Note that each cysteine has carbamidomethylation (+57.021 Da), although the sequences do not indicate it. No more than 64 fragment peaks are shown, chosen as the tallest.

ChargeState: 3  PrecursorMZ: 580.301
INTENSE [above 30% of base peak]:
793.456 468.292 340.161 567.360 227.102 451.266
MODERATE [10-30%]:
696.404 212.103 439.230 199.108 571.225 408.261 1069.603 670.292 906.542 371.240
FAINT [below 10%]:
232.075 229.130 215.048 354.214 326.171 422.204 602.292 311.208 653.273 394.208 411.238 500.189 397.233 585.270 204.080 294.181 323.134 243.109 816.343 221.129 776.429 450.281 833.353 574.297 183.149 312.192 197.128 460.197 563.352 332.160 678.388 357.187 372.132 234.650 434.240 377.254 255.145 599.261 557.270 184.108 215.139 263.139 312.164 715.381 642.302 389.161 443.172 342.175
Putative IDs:
1) ACPNQVYLPEVPPVR, near certain
Mods: only the fixed ones
Molecular formula: C78H123N21O22S
Theoretical neutral mass: 1737.8872 Da
Matched intensity: 83%
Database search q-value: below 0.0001
From protein: Uncharacterized protein (LMXM_24_0160, E9AWK5)
Order taken from the database: A1-C2, P3-N4, P13-R15
Matched peaks:
- y3+, 371.240
- y4+, 468.292
- y4++, 234.650
- y5+, 567.360
- y6+, 696.404
- y7+, 793.456
- y7++, 397.233
- y8+, 906.542
- y9+, 1069.603
- b2+, 232.075
- b4+, 443.172
- b5+, 571.225
- b6+, 670.292
- b7+, 833.353
- y3-NH3+, 354.214
- y4-H2O+, 450.281
- y4-NH3+, 451.266
- y6-H2O+, 678.388
- y7-NH3+, 776.429
- b6-NH3+, 653.273
- a2+, 204.080
- a6+, 642.302
- prec-H2O+++, 574.297
- int. PN-CO, 184.108
- int. VP, 197.128
- int. PE-CO, 199.108
- int. PN, 212.103
- int. PE, 227.102
- int. NQ, 243.109
- int. VY, 263.139
- int. VPP, 294.181
- int. PEV, 326.171
- int. PNQ, 340.161
- int. NQV, 342.175
- int. CPN, 372.132
- int. PNQV, 439.230
- int. CPNQ, 500.189
- int. PNQVY, 602.292
- int. PNQVYL, 715.381

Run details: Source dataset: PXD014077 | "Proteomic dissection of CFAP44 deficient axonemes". Derived from Leishmania mexicana MHOM/GT/2001/U1103. The study asks how loss of the axonemal protein CFAP44 changes the protein composition of the Leishmania mexicana flagellar axoneme. Flagellar skeletons were purified from CFAP44 knockout promastigotes and the parental Cas9 T7 line and compared by label-free quantitative proteomics. Sample details: strain: MHOM/GT/2001/U1103 Cas9 T7; material: flagellar skeletons (axonemes) of promastigotes; genotype: parental (Cas9 T7); extract: detergent- and salt-insoluble flagellar skeleton fraction. Digestion protease: trypsin. Fragment spectra were generated by HCD and measured on Q Exactive.